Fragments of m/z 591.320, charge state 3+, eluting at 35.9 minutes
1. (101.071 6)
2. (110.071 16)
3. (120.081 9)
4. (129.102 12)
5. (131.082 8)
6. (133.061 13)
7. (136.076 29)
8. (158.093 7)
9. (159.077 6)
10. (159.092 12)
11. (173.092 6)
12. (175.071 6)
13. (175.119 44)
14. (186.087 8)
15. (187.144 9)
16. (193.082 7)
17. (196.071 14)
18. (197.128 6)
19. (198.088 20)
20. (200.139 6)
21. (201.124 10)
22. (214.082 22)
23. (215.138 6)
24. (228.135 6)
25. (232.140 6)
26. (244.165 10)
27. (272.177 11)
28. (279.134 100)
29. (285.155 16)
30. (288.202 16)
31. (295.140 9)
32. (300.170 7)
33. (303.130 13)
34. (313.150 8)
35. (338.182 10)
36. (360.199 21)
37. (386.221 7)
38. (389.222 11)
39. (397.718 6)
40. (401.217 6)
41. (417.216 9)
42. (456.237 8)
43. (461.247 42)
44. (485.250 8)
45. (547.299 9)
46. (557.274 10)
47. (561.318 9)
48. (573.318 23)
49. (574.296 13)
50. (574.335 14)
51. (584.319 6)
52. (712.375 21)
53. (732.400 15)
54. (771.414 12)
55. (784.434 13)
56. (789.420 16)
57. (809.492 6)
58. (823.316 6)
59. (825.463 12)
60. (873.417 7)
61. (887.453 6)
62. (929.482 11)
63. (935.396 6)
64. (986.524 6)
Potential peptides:
#1 VTHFVAGIGTGGTITGAGR (prob. 99%)
Modified residues: none; Chemical formula: C77H126N24O24; Backbone bonds with an ion: 13 of 18; Protein: Probable cystathionine beta-synthase Rv1077 (cbs, P9WP51); Residues: 173-191; Taxon: Mycobacterium tuberculosis; Measured neutral mass: 1770.938 Da; Stretches of unproven order: V1-T2, A6-G7, G9-T10, G12-T13, G16-A17
What each peak is: imm H = 110.07; imm F = 120.08; y1-NH3 = 158.09; y1 = 175.12; int(GAG) = 186.09; b2 = 201.12; int(VAG) = 228.14; y2 = 232.14; b3 = 338.18; y4 = 360.20; y5 = 461.25; b4 = 485.25; y6 = 574.34; b5 = 584.32; b7 = 712.38; y8 = 732.40; y9-H2O = 771.41; y9 = 789.42; b8 = 825.46; y11-H2O = 929.48

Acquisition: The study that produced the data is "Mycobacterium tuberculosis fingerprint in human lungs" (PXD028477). The study's record names Homo sapiens and Mycobacterium tuberculosis H37Rv. Sample details: material: exhaled breath condensate; extract: total protein, trypsin digest. The protease used was trypsin. Recorded on Q Exactive HF-X.